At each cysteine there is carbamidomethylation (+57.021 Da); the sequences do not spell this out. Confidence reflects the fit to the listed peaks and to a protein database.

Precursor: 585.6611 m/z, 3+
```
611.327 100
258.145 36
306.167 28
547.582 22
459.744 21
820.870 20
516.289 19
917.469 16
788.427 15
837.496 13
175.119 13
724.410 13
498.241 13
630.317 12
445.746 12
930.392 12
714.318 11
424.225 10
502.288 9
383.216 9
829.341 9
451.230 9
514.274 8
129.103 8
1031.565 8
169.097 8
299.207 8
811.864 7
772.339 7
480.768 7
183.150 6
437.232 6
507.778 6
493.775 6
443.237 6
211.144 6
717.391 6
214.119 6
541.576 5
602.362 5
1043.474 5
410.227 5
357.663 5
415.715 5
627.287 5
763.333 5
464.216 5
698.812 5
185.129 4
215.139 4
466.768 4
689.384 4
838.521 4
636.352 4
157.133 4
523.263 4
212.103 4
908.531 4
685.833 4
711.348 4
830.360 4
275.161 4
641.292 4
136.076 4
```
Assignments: 611.327: y6, 306.167: y6 2+, 459.744: b8 2+, 516.289: b9 2+, 837.496: y8, 175.119: y1, 724.410: y7, 424.225: b7 2+, 451.230: b8-NH3 2+, 514.274: y5, 1031.565: b9, 169.097: internal PA, 443.237: y4, 415.715: b7-NH3 2+, 185.129: internal LA, 157.133: internal LA-CO, 523.263: b4, 212.103: internal PN, 908.531: y9
Peptide: HKQEPNLALLPAGNPR
Match probability: 0.99
Other possibilities: nothing close
Modified residues: none | Elemental formula: C77H127N25O22 | Calculated monoisotopic mass: 1753.9588 Da | Intensity explained: 44% | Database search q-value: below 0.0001 | Neutral mass: 1753.961 Da
Likely co-fragmented peptide: IPFDHTLTDSEDAHR (3+, m/z 585.28): 211.144: b2, 383.216: y3, 498.241: y4, 627.287: y5, 711.348: b6, 714.318: y6, 829.341: y7, 930.392: y8, 1043.474: y9

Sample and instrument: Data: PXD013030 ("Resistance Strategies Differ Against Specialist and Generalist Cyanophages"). Recorded for this sample: organism: Synechococcus; treatment: cyanophage infection. enzyme=trypsin. These are HCD spectra acquired on Q Exactive.